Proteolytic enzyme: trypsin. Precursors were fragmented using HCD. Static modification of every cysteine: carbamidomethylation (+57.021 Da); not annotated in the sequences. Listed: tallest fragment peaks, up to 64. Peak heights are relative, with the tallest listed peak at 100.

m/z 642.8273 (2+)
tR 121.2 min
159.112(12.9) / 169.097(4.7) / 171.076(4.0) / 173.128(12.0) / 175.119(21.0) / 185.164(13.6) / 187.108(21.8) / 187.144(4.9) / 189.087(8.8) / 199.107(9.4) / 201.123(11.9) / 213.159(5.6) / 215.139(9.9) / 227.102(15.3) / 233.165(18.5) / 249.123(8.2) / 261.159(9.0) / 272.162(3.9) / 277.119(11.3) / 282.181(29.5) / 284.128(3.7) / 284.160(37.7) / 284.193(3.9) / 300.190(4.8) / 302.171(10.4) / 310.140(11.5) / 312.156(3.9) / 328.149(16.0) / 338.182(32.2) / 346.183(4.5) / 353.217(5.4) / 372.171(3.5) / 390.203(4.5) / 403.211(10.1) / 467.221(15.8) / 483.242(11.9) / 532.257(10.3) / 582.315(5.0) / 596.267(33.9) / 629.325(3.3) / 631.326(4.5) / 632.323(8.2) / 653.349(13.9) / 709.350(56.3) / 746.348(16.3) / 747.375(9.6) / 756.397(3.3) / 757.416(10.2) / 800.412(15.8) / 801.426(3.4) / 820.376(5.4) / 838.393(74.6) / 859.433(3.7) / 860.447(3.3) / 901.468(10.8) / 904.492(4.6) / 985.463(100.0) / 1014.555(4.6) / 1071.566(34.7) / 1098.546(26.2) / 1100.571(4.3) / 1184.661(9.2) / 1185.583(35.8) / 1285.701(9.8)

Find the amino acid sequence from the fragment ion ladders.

The precursor at m/z 642.8273, charge 2+, has a neutral mass of 1283.640 Da.

We read the y series from the C-terminus, starting from water plus a proton (19.018):
y1 175.119: +156.101 = R
y2 338.182: +163.063 = Y
y3 467.221: +129.039 = E
y4 596.267: +129.046 = E
y5 709.350: +113.083 = L/I
y6 838.393: +129.043 = E
y7 985.463: +147.070 = F
y8 1098.546: +113.083 = L/I
y9 1185.583: +87.037 = S
What is left from the last y ion to MH+: 99.06 = V

b ions: N-terminus first, starting mass one proton (1.007):
b2 187.108: +186.101 = tentatively S + V, order unknown
b3 300.190: +113.082 = L/I

The peptide that matches is VSLFEIEEYR, with a calculated mass of 1283.640 Da. The masses do not tell L from I, so that choice is not read from the ladders.

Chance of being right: 0.99
Marked peaks:
ion	m/z
y7	985.463
y6	838.393
y5	709.350
y9	1185.583
y4	596.267
y2	338.182
b3-18	282.181
y8	1098.546
b2	187.108
y1	175.119
internal LF-28	233.165
b7-18	800.412
y3	467.221
a2	159.112
internal SL-28	173.128
internal SL	201.123
internal FE	277.119
internal LF	261.159
internal FE-28	249.123
y6-18	820.376
b3	300.190
b2-18	169.097
internal LFE	390.203
Likely also present: LVALKPDVMTLDVEMPR (3+), giving b2 213.159, y3 403.211, y4 532.257, y5 631.326, y6 746.348, y7 859.433